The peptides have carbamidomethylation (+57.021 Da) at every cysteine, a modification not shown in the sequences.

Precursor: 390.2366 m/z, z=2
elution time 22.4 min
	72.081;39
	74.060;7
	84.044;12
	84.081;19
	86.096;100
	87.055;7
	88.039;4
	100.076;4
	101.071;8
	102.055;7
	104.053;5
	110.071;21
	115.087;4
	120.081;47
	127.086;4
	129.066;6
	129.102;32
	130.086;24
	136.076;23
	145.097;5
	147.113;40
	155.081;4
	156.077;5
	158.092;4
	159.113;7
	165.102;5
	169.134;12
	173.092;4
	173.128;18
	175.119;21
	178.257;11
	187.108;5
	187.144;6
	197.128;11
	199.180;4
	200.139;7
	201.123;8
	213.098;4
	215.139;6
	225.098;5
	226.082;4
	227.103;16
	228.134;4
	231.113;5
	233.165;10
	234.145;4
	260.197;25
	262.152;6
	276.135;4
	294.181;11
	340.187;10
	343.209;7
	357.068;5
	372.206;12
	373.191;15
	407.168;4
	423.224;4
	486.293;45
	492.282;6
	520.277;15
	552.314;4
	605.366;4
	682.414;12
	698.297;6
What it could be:
- PPVPEIK 80%
Peak annotations:
imm L/I: 86.096
y4: 486.293
y1: 147.113
imm V: 72.081
y1-H2O: 129.102
y2: 260.197
y1-NH3: 130.086
imm K-NH3: 84.081
PE internal: 227.103
b5: 520.277
imm E-H2O: 84.044
y6: 682.414
PV-CO internal: 169.134
b3: 294.181
PV internal: 197.128
PEI internal: 340.187
imm E: 102.055
a5: 492.282
PVPE internal: 423.224

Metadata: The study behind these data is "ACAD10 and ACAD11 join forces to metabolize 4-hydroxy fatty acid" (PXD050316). Sample organism: Homo sapiens. Sample conditions: material: cell lysate affinity pull-down; extract: anti-HA pull-down. Digestion: trypsin. Fragmentation was carried out by HCD, with Orbitrap Fusion Lumos as the instrument.